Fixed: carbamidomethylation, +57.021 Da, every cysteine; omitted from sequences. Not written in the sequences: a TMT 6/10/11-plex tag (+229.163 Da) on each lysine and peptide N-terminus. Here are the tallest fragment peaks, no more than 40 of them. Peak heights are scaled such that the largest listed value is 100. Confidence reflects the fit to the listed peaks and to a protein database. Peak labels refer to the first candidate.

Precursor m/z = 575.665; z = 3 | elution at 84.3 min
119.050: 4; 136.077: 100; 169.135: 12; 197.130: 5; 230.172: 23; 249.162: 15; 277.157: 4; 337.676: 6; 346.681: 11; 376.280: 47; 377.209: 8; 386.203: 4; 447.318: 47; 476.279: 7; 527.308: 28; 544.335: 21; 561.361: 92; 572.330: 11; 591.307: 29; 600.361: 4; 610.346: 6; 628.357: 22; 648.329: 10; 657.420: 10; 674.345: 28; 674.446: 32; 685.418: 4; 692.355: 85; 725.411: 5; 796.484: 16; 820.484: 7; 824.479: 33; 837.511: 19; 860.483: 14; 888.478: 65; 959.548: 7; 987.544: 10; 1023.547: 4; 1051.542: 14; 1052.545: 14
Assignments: 376.280 = y1 +K | 447.318 = y2 +A | 561.361 = y3 +N | 674.446 = y4 +L | 837.511 = y5 +Y | 377.209 = b1 +M[Oxidation] | 476.279 = b2 +V | 591.307 = b3 +D | 692.355 = b4 +T | 888.478 = b6 +PV | 1051.542 = b7 +Y | 544.335 = y3-NH3 | 657.420 = y4-NH3 | 820.484 = y5-NH3 | 527.308 = b3-CH4SO | 628.357 = b4-CH4SO | 674.345 = b4-H2O | 725.411 = b5-CH4SO | 824.479 = b6-CH4SO | 987.544 = b7-CH4SO | 860.483 = a6 | 1023.547 = a7 | 169.135 = PV-CO internal | 197.130 = PV internal | 249.162 = YL-CO internal | 277.157 = YL internal | 136.077 = imm Y | 230.172 = cleaved tag | 1052.545 = b7+i
Best hit: M[Oxidation]VDTPVYLNAK (secure, 99%)
Theoretical neutral mass: 1723.9584 Da
Share of listed intensity explained: 91%
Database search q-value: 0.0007
Precursor neutral mass: 1723.973 Da
Residues whose order the peaks leave open: P5-V6

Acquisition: Species: Desulfitobacterium hafniense DCB-2. The sample: strain: DCB-2; material: cells; extract: OFF-Gel peptide fraction; fraction: 03. The proteins underwent trypsin digestion. The instrument in this experiment was Orbitrap Fusion Lumos; ions were fragmented by HCD.